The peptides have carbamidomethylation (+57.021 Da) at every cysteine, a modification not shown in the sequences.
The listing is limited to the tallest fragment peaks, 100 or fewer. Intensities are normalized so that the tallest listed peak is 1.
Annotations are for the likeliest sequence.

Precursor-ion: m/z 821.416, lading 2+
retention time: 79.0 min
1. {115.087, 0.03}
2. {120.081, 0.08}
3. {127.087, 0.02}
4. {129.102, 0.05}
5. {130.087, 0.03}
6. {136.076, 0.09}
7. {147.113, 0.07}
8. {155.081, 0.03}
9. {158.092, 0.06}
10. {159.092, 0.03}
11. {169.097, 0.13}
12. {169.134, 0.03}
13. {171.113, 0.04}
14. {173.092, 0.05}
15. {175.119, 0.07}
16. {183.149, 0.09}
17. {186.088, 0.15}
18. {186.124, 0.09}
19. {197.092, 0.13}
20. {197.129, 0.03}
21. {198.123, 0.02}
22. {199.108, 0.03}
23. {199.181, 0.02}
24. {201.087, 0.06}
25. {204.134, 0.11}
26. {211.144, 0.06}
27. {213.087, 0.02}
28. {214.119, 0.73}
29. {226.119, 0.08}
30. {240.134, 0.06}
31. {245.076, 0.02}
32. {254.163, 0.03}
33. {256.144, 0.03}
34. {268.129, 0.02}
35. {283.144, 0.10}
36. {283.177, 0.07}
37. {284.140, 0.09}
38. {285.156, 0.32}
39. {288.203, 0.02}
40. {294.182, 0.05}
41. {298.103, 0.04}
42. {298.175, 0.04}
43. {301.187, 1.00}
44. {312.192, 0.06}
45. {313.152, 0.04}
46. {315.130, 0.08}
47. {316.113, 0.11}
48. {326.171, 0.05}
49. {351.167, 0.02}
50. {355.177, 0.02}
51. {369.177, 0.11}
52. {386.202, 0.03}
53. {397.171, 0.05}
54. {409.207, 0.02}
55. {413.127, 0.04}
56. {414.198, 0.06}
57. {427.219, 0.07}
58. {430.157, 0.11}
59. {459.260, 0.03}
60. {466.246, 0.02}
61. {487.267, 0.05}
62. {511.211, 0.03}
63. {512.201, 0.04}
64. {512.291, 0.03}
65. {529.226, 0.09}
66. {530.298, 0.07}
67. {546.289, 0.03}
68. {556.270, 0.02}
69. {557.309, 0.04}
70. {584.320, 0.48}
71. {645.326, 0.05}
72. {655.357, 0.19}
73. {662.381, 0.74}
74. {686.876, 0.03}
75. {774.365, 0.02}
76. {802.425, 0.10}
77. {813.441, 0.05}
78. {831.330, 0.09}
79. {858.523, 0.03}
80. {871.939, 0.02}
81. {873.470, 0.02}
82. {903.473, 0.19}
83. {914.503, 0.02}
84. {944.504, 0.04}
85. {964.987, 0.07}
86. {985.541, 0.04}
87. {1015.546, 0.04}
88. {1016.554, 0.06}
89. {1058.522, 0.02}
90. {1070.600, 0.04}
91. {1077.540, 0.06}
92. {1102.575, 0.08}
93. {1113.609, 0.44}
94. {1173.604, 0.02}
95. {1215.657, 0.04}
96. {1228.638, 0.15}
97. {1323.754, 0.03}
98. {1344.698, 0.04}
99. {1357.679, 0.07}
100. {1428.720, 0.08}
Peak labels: y1 (147.113) | y2 (204.134) | y3 (301.187) | y4 (487.267) | y5 (584.320) | y6 (655.357) | y7 (802.425) | y8 (903.473) | y9 (1016.554) | y10 (1113.609) | y10^2 (557.309) | y11 (1228.638) | y12 (1357.679) | y13 (1428.720) | b2 (214.119) | b3 (285.156) | b4 (414.198) | b5 (529.226) | b10 (1058.522) | y1-H2O (129.102) | y1-NH3 (130.087) | y3-H2O (283.177) | b2-NH3 (197.092) | b3-NH3 (268.129) | b4-NH3 (397.171) | b5-H2O (511.211) | b5-NH3 (512.201) | a2 (186.124) | a4 (386.202) | PG-CO internal (127.087) | PG internal (155.081) | NA-CO internal (158.092) | AP internal (169.097) | AE-CO internal (173.092) | PI-CO internal (183.149) | NA internal (186.088) | AE internal (201.087) | PI internal (211.144) | DP internal (213.087) | ED internal (245.076) | PW-CO internal (256.144) | PW internal (284.140) | PIT-H2O internal (294.182) | AED-H2O internal (298.103) | PIT internal (312.192) | NAE internal (315.130) | AED internal (316.113) | DPI internal (326.171) | APW internal (355.177) | DPIT internal (427.219) | NAED internal (430.157) | PITF internal (459.260) | PITFA internal (530.298) | F immonium (120.081) | W immonium (159.092)
First choice: VNAEDPITFAPWPGK (prob. 99%)
PTMs: none; Intensity explained: 71%

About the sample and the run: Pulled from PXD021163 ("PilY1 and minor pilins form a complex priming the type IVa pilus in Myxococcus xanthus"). Sample: Myxococcus xanthus DK 1622. The study asks how PilY1 and four minor pilins contribute to type IVa pilus extension in Myxococcus xanthus. Label-free proteomics was used on whole-cell extracts of cells grown on CTT agar and on pull-downs of tagged PilY1.3 or PilW3 against tagged GFP controls, to find interaction partners within the pilus machine. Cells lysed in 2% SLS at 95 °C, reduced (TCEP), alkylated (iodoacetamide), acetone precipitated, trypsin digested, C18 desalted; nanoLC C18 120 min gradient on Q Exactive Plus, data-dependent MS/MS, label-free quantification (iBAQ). Experimental condition: strain: DK1622 derivative. Proteolysis: trypsin.